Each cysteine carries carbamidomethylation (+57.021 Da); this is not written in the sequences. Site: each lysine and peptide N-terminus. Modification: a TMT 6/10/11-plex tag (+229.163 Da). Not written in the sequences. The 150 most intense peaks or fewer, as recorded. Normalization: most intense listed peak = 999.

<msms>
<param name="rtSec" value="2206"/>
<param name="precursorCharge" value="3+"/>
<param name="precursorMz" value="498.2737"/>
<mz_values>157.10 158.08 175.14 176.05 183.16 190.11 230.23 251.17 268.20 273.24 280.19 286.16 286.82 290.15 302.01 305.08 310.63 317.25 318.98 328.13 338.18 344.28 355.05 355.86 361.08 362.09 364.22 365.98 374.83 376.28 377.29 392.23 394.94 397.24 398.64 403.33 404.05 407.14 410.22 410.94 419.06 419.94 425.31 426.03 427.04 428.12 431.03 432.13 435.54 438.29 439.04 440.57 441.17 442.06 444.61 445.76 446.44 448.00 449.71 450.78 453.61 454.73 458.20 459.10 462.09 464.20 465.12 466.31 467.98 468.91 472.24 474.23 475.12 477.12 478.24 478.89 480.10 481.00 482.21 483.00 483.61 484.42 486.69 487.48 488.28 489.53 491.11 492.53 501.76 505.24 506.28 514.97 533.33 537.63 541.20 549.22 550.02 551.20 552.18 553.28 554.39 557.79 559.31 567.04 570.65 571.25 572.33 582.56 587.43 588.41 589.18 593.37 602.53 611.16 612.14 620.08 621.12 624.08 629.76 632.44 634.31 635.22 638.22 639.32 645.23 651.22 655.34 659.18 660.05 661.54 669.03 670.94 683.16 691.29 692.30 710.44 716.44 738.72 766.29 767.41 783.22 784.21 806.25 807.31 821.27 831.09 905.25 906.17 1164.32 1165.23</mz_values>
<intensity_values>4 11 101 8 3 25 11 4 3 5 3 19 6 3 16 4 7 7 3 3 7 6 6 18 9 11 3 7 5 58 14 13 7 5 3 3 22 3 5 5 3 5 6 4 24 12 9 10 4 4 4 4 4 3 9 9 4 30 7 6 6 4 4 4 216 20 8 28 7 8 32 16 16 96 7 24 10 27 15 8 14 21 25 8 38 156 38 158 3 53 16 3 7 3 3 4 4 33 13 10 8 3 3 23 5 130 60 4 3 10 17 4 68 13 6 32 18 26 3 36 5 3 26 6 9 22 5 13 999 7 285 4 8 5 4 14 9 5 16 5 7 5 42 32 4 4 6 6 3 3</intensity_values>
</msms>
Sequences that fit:
* SFSSQRPLADR | 99%
Modifications: only the fixed ones
Formula: C61[13C]4H106N19[15N]O20
Theoretical neutral mass: 1491.7997 Da
Error: -0.3 ppm
Matched intensity: 49%
Cleavages seen: 7 of 10
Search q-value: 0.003
Observed mass: 1491.799 Da
Residues the ladder does not order: S1-F2, Q5-R6, P7-L8
Labelled peaks: 175.14 = y1, 462.09 = b6++, 464.20 = b2, 465.12 = b2 13C, 492.53 = precursor-H2O+++, 551.20 = b3, 552.18 = b3 13C, 567.04 = b8++, 571.25 = y5, 572.33 = y5 13C, 602.53 = b9++, 638.22 = b4, 639.32 = b4 13C, 660.05 = b10++

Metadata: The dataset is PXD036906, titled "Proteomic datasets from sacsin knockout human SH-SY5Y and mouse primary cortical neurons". The sample is from Mus musculus. Enzyme used for proteolysis: trypsin. Fragmented by CID. MS2 resolution: low (0.5 m/z tolerance).